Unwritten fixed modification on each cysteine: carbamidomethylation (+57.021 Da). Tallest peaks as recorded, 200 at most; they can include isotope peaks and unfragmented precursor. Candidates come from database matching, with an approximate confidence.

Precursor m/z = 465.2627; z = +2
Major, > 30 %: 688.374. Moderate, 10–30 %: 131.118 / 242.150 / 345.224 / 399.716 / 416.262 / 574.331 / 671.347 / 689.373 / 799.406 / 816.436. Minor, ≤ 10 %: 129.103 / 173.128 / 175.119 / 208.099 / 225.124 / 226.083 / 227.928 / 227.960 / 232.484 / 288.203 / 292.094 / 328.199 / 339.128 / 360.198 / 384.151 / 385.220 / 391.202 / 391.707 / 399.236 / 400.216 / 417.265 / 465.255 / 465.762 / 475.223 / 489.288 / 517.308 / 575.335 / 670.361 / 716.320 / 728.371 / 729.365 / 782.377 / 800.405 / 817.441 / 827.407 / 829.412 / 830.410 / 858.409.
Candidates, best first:
1) IQNGTAGIR (prob. 99%)
Mods: none | Molecular formula: C38H68N14O13 | Calculated monoisotopic mass: 928.5090 Da | Mass error: +2.0 ppm | Intensity explained: 77% | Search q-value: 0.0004 | Precursor neutral mass: 928.511 Da | Residues the ladder does not order: none
Peak assignments: 175.119 is y1, 288.203 is y2, 345.224 is y3, 416.262 is y4, 517.308 is y5, 574.331 is y6, 688.374 is y7, 816.436 is y8, 242.150 is b2, 399.236 is y4-NH3, 670.361 is y7-H2O, 671.347 is y7-NH3, 799.406 is y8-NH3, 399.716 is y8-H2O++, 225.124 is b2-NH3, 328.199 is a3, 400.216 is y8-H2O++ isotope, 417.265 is y4 isotope, 575.335 is y6 isotope, 689.373 is y7 isotope, 800.405 is y8-NH3 isotope, 817.441 is y8 isotope

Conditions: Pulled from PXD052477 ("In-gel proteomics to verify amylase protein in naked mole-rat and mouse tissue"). Organisms in this study: Mus musculus and Heterocephalus glaber. Experimental condition: extract: in-gel tryptic digest. Digestion of the proteins employed trypsin. For these measurements the instrument was Orbitrap Exploris 480 and fragmentation was done by HCD.